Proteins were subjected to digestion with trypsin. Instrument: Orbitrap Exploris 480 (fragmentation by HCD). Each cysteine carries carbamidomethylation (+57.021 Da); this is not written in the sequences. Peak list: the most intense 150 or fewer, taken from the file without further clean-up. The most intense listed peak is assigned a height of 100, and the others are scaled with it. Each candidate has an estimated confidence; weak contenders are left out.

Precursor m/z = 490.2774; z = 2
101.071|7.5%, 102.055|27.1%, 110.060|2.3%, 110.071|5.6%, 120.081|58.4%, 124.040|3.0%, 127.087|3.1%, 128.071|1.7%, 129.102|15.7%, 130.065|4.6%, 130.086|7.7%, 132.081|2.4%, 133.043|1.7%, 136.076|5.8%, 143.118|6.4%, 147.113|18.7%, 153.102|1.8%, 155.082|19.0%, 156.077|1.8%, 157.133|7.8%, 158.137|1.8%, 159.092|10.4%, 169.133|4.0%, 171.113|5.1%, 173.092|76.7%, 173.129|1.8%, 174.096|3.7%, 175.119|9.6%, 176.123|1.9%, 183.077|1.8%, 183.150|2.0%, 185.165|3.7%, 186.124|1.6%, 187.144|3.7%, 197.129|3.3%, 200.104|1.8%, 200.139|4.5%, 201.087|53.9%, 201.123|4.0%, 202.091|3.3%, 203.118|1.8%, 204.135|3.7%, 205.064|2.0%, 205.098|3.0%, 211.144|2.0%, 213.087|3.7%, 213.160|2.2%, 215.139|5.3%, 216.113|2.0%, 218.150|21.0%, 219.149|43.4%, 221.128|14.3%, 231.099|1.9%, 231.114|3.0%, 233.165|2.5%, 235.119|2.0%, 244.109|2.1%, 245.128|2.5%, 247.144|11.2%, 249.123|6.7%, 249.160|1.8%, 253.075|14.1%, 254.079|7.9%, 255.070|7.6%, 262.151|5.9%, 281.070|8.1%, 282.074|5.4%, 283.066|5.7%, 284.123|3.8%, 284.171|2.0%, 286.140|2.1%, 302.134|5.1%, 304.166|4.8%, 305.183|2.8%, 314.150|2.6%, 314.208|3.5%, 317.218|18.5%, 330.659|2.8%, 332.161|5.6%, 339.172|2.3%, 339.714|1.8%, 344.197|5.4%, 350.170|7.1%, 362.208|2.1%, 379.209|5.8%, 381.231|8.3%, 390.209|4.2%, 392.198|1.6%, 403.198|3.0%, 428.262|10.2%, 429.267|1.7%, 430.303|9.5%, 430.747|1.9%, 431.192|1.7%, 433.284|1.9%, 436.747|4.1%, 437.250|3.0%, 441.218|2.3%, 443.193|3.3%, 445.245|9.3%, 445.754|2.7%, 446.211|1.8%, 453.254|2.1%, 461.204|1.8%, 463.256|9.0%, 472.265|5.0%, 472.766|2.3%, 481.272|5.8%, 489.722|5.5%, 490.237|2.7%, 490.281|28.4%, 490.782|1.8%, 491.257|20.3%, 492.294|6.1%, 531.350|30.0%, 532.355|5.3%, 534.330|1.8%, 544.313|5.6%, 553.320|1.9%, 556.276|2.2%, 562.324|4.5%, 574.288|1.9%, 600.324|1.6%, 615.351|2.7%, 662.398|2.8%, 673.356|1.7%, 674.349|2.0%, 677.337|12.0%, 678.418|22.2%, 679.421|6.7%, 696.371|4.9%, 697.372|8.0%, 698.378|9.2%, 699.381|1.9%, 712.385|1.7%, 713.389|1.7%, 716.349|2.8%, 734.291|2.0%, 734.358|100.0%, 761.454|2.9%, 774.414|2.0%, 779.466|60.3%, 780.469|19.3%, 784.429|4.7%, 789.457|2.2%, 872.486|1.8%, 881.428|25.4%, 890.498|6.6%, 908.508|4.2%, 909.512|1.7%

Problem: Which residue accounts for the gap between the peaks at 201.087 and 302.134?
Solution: The match is threonine (T): gap 101.047, residue mass 101.048.

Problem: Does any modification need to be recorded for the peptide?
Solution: Yes (deamidation on Q2).

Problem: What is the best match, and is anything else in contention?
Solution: AQ(deam)TFTLVAK 99%

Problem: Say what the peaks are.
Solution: 120.08 (imm(F)), 129.10 (y1-H2O), 130.09 (y1-NH3), 143.12 (internal VA-CO), 147.11 (y1), 171.11 (internal VA), 173.09 (a2), 174.10 (a2 isotope), 183.08 (b2-H2O), 185.17 (internal LV-CO), 187.14 (internal TL-CO), 197.13 (internal TL-H2O), 200.14 (y2-H2O), 201.09 (b2), 201.12 (y2-NH3), 202.09 (b2 isotope), 213.09 (internal Q(deam)T-H2O), 213.16 (internal LV), 215.14 (internal TL), 218.15 (y2), 221.13 (internal TF-CO), 231.10 (internal Q(deam)T), 231.11 (internal TF-H2O), 249.12 (internal TF), 284.12 (b3-H2O), 302.13 (b3), 314.21 (internal TLV), 317.22 (y3), 332.16 (internal TFT-H2O), 339.71 (y6(2+)), 344.20 (internal FTL-H2O), 350.17 (internal TFT), 362.21 (internal FTL), 381.23 (y7-H2O(2+)), 430.30 (y4), 431.19 (b4-H2O), 445.75 (y8-H2O(2+)), 463.26 (internal TFTL), 481.27 (prec-H2O(2+)), 531.35 (y5), 532.36 (y5 isotope), 678.42 (y6), 679.42 (y6 isotope), 761.45 (y7-H2O), 779.47 (y7), 780.47 (y7 isotope), 890.50 (y8-H2O), 908.51 (y8), 909.51 (y8 isotope)

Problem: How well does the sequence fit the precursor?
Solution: The deviation from the calculated m/z of 490.2766 is +1.7 ppm.